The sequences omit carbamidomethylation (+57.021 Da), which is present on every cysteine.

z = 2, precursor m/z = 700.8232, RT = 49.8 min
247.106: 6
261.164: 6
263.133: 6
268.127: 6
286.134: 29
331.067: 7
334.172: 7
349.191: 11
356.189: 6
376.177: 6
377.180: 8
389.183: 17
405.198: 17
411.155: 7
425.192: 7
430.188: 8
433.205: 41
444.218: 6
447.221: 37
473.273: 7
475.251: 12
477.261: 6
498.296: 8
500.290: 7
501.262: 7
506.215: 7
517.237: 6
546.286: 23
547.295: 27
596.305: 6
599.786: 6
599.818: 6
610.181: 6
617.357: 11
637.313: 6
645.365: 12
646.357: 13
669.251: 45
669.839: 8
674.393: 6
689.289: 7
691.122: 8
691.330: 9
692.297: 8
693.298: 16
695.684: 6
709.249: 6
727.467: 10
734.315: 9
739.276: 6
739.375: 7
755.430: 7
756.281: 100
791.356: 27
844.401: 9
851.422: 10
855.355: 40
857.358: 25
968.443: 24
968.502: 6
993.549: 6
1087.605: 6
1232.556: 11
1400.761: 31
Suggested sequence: AVDFLVSDEM(ox)MK - low; alternatively AVDFLVSDEMM(ox)K - low
The doubt is over which residue is modified.
Observed mass: 1399.632 Da
Fragment assignments for the first candidate:
b3-H2O	268.127
b3	286.134
y3	425.192
b4	433.205
int(VDFL)	475.251
b5	546.286
b6	645.365
y5	669.251
prec-NH3^2	692.297
y6-NH3	739.276
y6	756.281
y7-CH4SO	791.356
y7	855.355
y8	968.443

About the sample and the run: enzyme=trypsin.